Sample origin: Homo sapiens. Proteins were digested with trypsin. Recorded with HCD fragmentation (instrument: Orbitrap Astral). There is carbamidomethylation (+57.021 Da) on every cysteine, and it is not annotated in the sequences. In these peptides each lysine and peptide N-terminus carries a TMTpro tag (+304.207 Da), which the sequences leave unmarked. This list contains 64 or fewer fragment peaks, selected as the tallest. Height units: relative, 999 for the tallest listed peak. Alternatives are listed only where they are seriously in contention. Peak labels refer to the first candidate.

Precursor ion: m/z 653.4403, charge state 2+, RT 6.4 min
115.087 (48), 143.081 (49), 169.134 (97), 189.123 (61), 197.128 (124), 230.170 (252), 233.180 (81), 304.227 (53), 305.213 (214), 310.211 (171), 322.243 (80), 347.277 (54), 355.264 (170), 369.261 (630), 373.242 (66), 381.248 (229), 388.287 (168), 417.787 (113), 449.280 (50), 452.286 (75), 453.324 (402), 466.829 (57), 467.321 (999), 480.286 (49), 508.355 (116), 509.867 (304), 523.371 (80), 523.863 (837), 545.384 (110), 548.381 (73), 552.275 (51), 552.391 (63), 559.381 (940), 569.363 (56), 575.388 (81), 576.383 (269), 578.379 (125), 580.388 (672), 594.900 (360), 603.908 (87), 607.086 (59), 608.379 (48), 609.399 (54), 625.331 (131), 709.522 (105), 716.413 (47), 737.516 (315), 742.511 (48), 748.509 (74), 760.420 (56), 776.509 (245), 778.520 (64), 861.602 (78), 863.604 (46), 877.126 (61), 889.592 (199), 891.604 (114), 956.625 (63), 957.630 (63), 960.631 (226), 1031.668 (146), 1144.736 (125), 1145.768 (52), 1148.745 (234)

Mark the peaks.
[(189.123, "y2"), (373.242, "y4"), (569.363, "y6"), (737.516, "b1"), (523.863, "b4++"), (559.381, "b5++"), (594.900, "b6++"), (709.522, "a1"), (310.211, "int PVI"), (381.248, "int PVIA"), (452.286, "int PVIAA"), (305.213, "cleaved tag")]

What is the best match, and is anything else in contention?
KPVIAAV (95%)

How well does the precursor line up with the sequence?
Theory gives m/z 653.4411; the error is then -1.3 ppm.

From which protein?
Delta(3,5)-Delta(2,4)-dienoyl-CoA isomerase, mitochondrial (ECH1, Q13011), residues 161 to 167; number of other genes with the same peptide: 1.

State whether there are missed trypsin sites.
No.